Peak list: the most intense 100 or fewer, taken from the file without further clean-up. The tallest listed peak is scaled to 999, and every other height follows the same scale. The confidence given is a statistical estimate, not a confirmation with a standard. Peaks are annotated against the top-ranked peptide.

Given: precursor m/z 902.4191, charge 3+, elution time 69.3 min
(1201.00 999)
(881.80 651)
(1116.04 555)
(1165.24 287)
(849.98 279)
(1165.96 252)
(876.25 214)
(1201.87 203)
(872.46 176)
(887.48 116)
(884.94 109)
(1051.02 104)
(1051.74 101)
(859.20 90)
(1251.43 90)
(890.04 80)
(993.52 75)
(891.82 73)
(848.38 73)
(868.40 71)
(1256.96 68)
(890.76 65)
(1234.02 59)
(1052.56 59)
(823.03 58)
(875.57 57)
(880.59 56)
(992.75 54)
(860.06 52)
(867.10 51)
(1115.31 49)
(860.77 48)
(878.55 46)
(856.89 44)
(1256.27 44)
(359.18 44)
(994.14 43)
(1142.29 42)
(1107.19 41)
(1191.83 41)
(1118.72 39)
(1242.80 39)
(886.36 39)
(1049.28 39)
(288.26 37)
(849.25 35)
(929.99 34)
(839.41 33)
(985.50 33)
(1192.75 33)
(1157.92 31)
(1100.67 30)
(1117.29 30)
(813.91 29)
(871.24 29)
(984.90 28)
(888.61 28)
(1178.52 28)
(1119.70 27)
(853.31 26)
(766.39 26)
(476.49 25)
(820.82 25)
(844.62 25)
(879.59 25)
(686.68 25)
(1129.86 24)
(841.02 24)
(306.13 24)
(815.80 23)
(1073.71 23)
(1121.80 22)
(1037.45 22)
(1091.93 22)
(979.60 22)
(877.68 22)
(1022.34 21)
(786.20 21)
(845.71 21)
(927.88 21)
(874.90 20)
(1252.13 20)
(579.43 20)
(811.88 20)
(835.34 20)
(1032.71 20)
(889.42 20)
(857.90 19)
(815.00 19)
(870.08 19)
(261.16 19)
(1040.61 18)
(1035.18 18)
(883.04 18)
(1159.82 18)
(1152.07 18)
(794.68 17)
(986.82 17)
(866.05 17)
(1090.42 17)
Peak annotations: 1051.02: y16 2+, 1165.24: y18 2+ +VE, 1201.00: y19 2+ +A, 1251.43: y20 2+ +T, 306.13: b2 +[Carbamidomethyl]-FT, 848.38: b7, 359.18: b3-H2O, 849.25: b7 13C
Peptide: [Carbamidomethyl]-FTAVEDQYYC[Carbamidomethyl]VDC[Carbamidomethyl]YKNFVAKK - leaning

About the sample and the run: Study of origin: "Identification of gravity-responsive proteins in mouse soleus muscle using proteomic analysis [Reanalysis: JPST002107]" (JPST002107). Material from Mus musculus was analysed. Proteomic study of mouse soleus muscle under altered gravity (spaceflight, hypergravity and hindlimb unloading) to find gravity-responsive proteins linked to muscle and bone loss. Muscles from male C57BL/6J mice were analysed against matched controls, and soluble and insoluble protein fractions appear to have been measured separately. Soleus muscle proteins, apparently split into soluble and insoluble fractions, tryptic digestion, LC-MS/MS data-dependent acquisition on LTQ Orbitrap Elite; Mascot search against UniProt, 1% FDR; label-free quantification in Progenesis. Proteins were cut into peptides with trypsin. Instrument: LTQ Orbitrap Elite (fragmentation by CID). MS2 resolution: low (0.5 m/z tolerance).